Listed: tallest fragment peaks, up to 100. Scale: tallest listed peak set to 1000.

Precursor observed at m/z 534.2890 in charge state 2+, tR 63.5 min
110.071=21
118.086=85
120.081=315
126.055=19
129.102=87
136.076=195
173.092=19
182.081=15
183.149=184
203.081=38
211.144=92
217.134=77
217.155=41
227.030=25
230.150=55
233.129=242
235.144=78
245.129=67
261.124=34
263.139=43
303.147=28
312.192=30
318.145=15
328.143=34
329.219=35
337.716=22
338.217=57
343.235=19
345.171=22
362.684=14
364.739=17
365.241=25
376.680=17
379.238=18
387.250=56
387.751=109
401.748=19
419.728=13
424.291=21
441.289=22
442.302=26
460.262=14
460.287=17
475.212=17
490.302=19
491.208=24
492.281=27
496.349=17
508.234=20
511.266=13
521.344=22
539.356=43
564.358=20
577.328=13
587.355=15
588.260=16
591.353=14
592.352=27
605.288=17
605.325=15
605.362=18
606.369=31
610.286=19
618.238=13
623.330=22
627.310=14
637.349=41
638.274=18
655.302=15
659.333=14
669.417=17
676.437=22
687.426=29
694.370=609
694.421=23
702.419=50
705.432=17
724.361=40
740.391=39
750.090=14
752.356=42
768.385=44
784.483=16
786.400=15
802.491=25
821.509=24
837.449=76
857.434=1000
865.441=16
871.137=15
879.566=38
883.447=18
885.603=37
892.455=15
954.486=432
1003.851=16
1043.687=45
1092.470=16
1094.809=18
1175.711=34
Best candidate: IPYGMRFIA
P(correct): 0.99
Close rivals: n/a
Chemical formula: C51H78N12O11S
Theoretical neutral mass: 1066.5634 Da
Mass error: +0.1 ppm
Matched intensity: 59%
Bonds covered: 5 of 8
Source protein: Ras GTPase-activating-like protein IQGAP1 (IQGAP1, P46940)
Protein's organism: Homo sapiens
Fragment matches: F immonium at 120.08, Y immonium at 136.08, a2 at 183.15, b2 at 211.14, internal PY-28 at 233.13, internal PY at 261.12, internal PYG at 318.15, internal GMR at 345.17, internal YGMR at 508.23, internal PYGMR at 605.29, y5 at 637.35, y6 at 694.37, internal PYGMRF at 752.36, a7 at 837.45, y7 at 857.43, b7 at 865.44, y8 at 954.49

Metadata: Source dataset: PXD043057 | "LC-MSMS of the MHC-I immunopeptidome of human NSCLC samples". The sample analysed here came from Homo sapiens. Conditions of this sample: material: lung tumor tissue; clinical group: non-small cell lung carcinoma; extract: MHC class I immunoprecipitation (W6/32), eluted peptides. Was there a digestion step? No, the peptides were measured without protease treatment. MS used: orbitrap.